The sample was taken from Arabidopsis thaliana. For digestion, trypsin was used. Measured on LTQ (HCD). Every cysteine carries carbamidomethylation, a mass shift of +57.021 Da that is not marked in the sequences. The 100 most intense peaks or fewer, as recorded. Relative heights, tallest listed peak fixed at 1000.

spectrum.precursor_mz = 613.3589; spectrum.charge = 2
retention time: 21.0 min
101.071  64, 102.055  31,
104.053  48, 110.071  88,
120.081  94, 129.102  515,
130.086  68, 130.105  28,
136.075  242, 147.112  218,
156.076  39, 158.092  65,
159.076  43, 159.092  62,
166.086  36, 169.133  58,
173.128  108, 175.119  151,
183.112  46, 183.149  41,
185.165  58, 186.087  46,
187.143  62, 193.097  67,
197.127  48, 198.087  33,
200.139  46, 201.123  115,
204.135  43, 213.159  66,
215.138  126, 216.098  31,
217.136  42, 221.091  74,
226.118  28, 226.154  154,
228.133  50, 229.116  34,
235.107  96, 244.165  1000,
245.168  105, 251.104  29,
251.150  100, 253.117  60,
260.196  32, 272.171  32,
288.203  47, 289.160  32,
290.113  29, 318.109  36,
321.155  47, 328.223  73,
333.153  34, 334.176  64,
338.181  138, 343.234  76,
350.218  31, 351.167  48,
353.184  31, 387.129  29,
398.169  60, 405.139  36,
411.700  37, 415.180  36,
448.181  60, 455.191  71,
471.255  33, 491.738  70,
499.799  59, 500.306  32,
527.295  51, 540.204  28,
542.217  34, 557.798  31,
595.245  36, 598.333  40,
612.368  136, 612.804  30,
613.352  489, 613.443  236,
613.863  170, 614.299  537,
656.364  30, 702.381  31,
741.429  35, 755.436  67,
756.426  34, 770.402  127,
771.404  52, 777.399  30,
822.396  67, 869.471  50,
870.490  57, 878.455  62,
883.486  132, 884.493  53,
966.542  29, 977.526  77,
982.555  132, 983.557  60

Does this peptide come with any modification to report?
None.

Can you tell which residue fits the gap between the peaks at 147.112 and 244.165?
The difference is 97.053, which corresponds to proline (P), residue mass 97.053.

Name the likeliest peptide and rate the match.
AGVKDEGLIVPK
Confidence: 99%
Could also be: -

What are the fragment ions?
101.071 [a2]; 102.055 [immonium E]; 129.102 [y1-H2O]; 130.086 [y1-NH3]; 130.105 [y1-H2O isotope]; 147.112 [y1]; 200.139 [a3]; 226.154 [y2-H2O]; 228.133 [b3]; 244.165 [y2]; 245.168 [y2 isotope]; 343.234 [y3]; 415.180 [internal-DEGL]; 471.255 [b5]; 499.799 [y9++]; 500.306 [y9++ isotope]; 770.402 [b8]; 771.404 [b8 isotope]; 870.490 [y8]; 883.486 [b9]; 884.493 [b9 isotope]; 982.555 [b10]; 983.557 [b10 isotope]